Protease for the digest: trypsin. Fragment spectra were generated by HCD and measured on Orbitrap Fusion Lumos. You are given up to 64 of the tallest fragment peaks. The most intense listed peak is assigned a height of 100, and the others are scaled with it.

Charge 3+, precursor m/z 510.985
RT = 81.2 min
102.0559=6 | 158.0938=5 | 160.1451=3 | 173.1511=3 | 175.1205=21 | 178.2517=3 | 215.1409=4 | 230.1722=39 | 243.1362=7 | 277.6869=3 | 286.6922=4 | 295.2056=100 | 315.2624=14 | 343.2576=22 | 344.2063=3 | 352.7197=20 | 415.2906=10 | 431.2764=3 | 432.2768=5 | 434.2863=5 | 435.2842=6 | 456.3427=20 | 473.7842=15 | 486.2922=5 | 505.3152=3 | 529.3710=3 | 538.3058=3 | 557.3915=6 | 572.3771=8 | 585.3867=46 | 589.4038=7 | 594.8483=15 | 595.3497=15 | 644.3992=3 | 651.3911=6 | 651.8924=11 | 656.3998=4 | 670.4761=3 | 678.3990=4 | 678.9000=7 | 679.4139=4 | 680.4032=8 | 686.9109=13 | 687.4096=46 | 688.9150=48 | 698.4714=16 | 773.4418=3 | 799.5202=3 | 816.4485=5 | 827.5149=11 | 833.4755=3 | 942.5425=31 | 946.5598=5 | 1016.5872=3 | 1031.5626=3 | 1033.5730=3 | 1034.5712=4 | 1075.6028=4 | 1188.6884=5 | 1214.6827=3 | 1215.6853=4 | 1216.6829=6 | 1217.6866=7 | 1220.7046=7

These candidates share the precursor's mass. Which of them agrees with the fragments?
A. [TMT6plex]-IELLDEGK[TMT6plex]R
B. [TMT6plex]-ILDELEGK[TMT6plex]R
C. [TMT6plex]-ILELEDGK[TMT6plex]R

C

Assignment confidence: 99%
Annotated peaks:
295.2056	y3++
585.3867	b3+
687.4096	y4-NH3+
230.1722	whole tag
942.5425	b6+
343.2576	b1+
175.1205	y1+
456.3427	b2+
352.7197	y4++
698.4714	b4+
473.7842	y6++
595.3497	y8++ iso1
594.8483	y8++
315.2624	a1+
827.5149	b5+
415.2906	int(GK[TMT6plex])
572.3771	y3-NH3+
589.4038	y3+
243.1362	int(LE)
557.3915	a3+
102.0559	immonium E
816.4485	y5-NH3+
158.0938	y1-NH3+
1188.6884	y8+
946.5598	y6+
286.6922	y3-NH3++
1075.6028	y7+
215.1409	int(LE-CO)
344.2063	y4-NH3++
833.4755	y5+
538.3058	y7++
670.4761	a4+
799.5202	a5+